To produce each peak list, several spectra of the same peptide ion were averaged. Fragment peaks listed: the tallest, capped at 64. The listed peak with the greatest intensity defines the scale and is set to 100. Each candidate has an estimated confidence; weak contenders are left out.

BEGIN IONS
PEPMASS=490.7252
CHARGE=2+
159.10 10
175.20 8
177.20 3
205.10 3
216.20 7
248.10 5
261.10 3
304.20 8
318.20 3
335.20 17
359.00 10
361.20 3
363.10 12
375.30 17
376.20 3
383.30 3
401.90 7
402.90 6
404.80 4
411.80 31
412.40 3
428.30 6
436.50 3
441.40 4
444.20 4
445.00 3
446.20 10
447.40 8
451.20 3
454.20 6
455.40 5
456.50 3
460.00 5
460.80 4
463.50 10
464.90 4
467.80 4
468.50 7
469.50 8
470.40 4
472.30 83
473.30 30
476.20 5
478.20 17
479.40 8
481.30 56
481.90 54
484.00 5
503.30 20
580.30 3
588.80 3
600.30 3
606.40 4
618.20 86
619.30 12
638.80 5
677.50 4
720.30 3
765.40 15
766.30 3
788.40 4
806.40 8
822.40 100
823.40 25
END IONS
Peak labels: {"y(1) +R": 175.20, "y(2) +E": 304.20, "y(3) +A": 375.30, "y(4) +Q": 503.30, "y(5) +D": 618.20, "y(6) +F": 765.40, "y(7) +G": 822.40, "y(7)(2+)": 411.80, "b(2) +SA": 159.10, "b(3) +G": 216.20, "b(4) +F": 363.10, "b(5) +D": 478.20, "b(6) +Q": 606.40, "b(8) +AE": 806.40, "y(5)-H2O": 600.30, "b(8)-H2O": 788.40, "a(4)": 335.20, "precursor-H2O(2+)": 481.30, "y(3)+i": 376.20, "y(5)+i": 619.30, "y(6)+i": 766.30, "y(7)+i": 823.40}
Sequence: SAGFDQAER - very high
Mods: none
Monoisotopic mass: 979.4359 Da
Share of listed intensity explained: 56%
Bond coverage: 7 of 8
Protein match: Uncharacterized alpha-1,2-galactosyltransferase C8D2.17 (pi048, O13640)
Protein positions: 236-244
Protein's organism: Schizosaccharomyces pombe

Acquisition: The origin of the sample is Schizosaccharomyces pombe. Method used for fragmentation: CID. The fragment scans are low resolution (about ±0.5 m/z).